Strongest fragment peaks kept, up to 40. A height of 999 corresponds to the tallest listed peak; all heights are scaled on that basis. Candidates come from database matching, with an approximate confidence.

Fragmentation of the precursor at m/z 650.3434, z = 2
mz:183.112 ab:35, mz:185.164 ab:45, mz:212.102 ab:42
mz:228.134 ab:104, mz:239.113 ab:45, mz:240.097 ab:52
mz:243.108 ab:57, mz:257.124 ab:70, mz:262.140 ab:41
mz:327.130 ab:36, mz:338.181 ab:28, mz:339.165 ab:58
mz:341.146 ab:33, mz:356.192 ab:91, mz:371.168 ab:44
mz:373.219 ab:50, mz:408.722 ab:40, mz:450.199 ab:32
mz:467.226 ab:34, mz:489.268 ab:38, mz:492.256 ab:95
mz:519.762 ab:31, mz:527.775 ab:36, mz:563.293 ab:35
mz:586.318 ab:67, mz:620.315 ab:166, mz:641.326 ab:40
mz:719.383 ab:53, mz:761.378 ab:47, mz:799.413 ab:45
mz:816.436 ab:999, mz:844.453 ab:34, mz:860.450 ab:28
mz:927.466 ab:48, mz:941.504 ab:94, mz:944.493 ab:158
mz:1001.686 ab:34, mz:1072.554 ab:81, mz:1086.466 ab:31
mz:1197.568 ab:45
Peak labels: 338.181: y2; 492.256: y4; 563.293: y5; 620.315: y6; 719.383: y7; 816.436: y8; 408.722: y8(2+); 944.493: y9; 1072.554: y10; 228.134: b2; 356.192: b3; 799.413: y8-NH3; 927.466: y9-NH3; 339.165: b3-NH3; 467.226: b4-NH3; 243.108: internal NQ; 257.124: internal QQ; 371.168: internal NQQ
Putative peptide: LNQQPVGAGPYR - 99%
PTMs: none; Formula: C57H90N18O17; Organism: Chlorobaculum tepidum; Measured neutral mass: 1298.672 Da

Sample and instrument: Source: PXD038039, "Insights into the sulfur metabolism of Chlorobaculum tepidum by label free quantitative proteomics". This sample is of Chlorobaculum tepidum TLS origin. The sample was digested using trypsin. Method used for fragmentation: HCD.